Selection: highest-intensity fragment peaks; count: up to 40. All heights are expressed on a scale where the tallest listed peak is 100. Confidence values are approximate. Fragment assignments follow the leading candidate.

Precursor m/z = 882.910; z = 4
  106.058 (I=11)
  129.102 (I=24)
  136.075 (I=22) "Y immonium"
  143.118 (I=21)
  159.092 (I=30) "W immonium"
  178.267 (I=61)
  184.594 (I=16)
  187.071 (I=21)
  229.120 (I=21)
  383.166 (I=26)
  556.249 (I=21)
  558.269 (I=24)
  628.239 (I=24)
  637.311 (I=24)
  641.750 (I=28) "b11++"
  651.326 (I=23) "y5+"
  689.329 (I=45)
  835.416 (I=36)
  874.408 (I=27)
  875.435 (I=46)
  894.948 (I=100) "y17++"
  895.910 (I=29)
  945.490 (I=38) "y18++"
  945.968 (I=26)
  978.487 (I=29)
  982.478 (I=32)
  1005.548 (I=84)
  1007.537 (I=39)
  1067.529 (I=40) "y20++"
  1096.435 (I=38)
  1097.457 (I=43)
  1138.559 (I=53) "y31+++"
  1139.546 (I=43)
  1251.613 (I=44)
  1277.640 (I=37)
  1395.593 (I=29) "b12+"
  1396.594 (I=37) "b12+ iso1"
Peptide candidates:
1. DMGGRDEGYDWLIMTPGVGLDDKGDALGQQYR: 60%
Precursor neutral mass: 3527.611 Da

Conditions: The sample: organism: Saccharomyces cerevisiae. The digesting enzyme was trypsin. The technique used to fragment the peptides was HCD.